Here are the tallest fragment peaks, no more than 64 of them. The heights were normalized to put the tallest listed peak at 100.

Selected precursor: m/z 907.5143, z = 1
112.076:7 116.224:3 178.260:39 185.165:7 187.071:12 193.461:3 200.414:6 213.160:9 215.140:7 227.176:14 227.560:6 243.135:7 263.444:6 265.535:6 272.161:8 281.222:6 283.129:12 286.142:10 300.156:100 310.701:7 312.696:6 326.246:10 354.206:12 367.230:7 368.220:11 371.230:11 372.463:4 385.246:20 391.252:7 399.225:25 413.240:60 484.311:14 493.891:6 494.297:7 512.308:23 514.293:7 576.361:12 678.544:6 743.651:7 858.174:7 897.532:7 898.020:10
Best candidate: GEILVITY - 98%
Modified residues: none | Formula: C43H70N8O13 | Backbone bonds with an ion: 5 of 7 | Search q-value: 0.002 | From protein: Serine-threonine kinase receptor-associated protein (STRAP, Q9Y3F4) | Position in protein: 195-202 | Measured neutral mass: 906.507 Da
Ions assigned:
283.129 y2 +TY
187.071 b2 +GE
300.156 b3 +I
413.240 b4 +L
512.308 b5 +V
494.297 b5-H2O
272.161 a3
385.246 a4
484.311 a5
185.165 LV-CO internal
213.160 LV internal
215.140 IT internal
227.176 IL internal
243.135 EI internal
326.246 ILV internal

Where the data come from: Taxon: Homo sapiens. The peptides under study were measured in the absence of a protease digestion step. Fragmentation by HCD.